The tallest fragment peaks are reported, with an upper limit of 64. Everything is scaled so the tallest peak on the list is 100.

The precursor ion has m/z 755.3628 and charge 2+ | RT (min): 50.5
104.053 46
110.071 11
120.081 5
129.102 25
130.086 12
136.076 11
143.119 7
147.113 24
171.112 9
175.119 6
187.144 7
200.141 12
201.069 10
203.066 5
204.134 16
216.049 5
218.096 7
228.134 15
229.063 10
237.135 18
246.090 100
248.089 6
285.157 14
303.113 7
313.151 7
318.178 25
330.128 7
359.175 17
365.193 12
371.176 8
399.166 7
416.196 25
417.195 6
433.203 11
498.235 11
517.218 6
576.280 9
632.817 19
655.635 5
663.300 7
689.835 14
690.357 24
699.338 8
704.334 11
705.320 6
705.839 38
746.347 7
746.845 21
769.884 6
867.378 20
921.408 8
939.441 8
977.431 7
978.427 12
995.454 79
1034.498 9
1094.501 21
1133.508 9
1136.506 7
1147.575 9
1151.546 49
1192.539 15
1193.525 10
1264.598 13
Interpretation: MNLGVGAYRDDNGK (confidence 99%)
Modified residues: none | Chemical formula: C62H100N20O22S | Theoretical neutral mass: 1508.7042 Da | Bond coverage: 10 of 13 | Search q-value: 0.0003 | Residues whose order the peaks leave open: G6-Y8, R9-D10
Peak labels:
104.053 46 immonium M
110.071 11 ?
120.081 5 ?
129.102 25 y1-H2O
130.086 12 y1-NH3
136.076 11 immonium Y
143.119 7 int(LG-CO)
147.113 24 y1
171.112 9 int(LG)
175.119 6 ?
187.144 7 ?
200.141 12 int(NL-CO)
201.069 10 ?
203.066 5 ?
204.134 16 y2
216.049 5 ?
218.096 7 a2
228.134 15 int(NL)
229.063 10 b2-NH3
237.135 18 ?
246.090 100 b2
248.089 6 ?
285.157 14 int(NLG)
303.113 7 ?
313.151 7 ?
318.178 25 y3
330.128 7 ?
359.175 17 b3
365.193 12 ?
371.176 8 ?
399.166 7 b4-NH3
416.196 25 b4
417.195 6 ?
433.203 11 y4
498.235 11 y9 2+
517.218 6 ?
576.280 9 y11 2+
632.817 19 y12 2+
655.635 5 ?
663.300 7 ?
689.835 14 y13 2+
690.357 24 ?
699.338 8 ?
704.334 11 y6
705.320 6 ?
705.839 38 ?
746.347 7 precursor-H2O 2+
746.845 21 precursor-NH3 2+
769.884 6 ?
867.378 20 ?
921.408 8 y8-NH3
939.441 8 ?
977.431 7 y9-H2O
978.427 12 y9-NH3
995.454 79 y9
1034.498 9 ?
1094.501 21 ?
1133.508 9 ?
1136.506 7 ?
1147.575 9 ?
1151.546 49 y11
1192.539 15 b11
1193.525 10 ?
1264.598 13 ?

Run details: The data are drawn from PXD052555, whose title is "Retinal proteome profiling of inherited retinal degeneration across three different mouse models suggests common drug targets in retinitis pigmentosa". Biological source: Mus musculus. Retinal proteomes of inherited retinal degeneration mouse models were compared with age- and sex-matched wild-type mice to find shared disease pathways and possible drug targets in retinitis pigmentosa. This set holds the rd10 cohort reared in darkness to postnatal day 28, then moved to cyclic light and sampled at postnatal day 38, with 6 rd10 and 6 wild-type retinas analysed by data-dependent acquisition. Sample conditions: material: retina; genotype: wild type; health: healthy; time: postnatal day 38; setting: dark rearing to postnatal day 28, then cyclic light rearing for 9 days; sex: female. Proteolytic enzyme: trypsin. The instrument was Q Exactive, and the fragmentation method was HCD.